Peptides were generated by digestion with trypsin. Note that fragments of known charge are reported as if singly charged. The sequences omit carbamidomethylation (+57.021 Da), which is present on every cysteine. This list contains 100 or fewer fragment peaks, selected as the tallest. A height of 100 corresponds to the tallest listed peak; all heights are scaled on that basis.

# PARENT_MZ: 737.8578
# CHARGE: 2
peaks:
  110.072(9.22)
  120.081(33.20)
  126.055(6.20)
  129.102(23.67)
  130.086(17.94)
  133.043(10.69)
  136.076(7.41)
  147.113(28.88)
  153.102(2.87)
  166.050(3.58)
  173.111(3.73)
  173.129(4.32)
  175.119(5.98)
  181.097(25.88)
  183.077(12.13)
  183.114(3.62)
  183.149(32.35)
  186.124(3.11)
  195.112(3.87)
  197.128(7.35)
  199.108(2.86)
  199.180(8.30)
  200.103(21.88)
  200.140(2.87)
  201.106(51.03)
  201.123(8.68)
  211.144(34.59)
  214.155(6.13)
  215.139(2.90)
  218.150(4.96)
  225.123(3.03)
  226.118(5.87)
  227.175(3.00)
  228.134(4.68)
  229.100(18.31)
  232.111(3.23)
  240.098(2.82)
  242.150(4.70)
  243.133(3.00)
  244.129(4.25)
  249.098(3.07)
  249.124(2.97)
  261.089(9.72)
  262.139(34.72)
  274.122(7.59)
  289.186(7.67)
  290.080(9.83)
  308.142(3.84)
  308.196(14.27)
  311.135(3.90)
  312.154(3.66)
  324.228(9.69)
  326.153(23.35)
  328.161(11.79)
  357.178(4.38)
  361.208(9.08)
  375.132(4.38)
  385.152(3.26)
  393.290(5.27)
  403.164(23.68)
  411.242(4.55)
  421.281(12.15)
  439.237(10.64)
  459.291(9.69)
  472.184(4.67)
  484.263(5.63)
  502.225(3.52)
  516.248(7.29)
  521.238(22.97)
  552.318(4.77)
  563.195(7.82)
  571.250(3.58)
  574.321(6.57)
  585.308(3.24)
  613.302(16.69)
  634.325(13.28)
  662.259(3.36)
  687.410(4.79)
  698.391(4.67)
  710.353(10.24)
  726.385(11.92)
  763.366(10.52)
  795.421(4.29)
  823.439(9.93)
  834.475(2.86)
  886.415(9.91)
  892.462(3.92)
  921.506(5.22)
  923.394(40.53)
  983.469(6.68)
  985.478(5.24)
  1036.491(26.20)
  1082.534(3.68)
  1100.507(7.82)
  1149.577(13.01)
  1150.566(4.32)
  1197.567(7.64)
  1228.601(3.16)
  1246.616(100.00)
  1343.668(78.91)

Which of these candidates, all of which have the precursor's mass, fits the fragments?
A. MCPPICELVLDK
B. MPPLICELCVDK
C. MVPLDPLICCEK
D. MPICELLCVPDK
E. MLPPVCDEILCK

(B)
Number of matched b and y ions: 4 for A, 13 for B, 2 for C, 5 for D and 4 for E.

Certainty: confident
Explained peaks: 147.113 y1+ | 262.139 y2+ | 361.208 y3+ | 521.238 y4+ | 634.325 y5+ | 763.366 y6+ | 923.394 y7+ | 1246.616 y10+ | 1343.668 y11+ | 229.100 b2+ | 326.153 b3+ | 439.237 b4+ | 552.318 b5+ | 129.102 y1-H2O+ | 130.086 y1-NH3+ | 244.129 y2-H2O+ | 1228.601 y10-H2O+ | 308.142 b3-H2O+ | 201.106 a2+ | 411.242 a4+ | 183.149 internal PL-CO | 195.112 internal PP | 199.180 internal LI-CO | 211.144 internal PL | 215.139 internal EL-CO | 225.123 internal EL-H2O | 227.175 internal LI | 243.133 internal EL | 274.122 internal IC | 290.080 internal CE | 308.196 internal PPL | 324.228 internal PLI | 375.132 internal CVD | 385.152 internal ICE-H2O | 403.164 internal ICE | 421.281 internal PPLI | 516.248 internal LICE | 563.195 internal CELC | 613.302 internal PLICE | 710.353 internal PPLICE | 726.385 internal PLICEL | 133.043 imm. C(cam)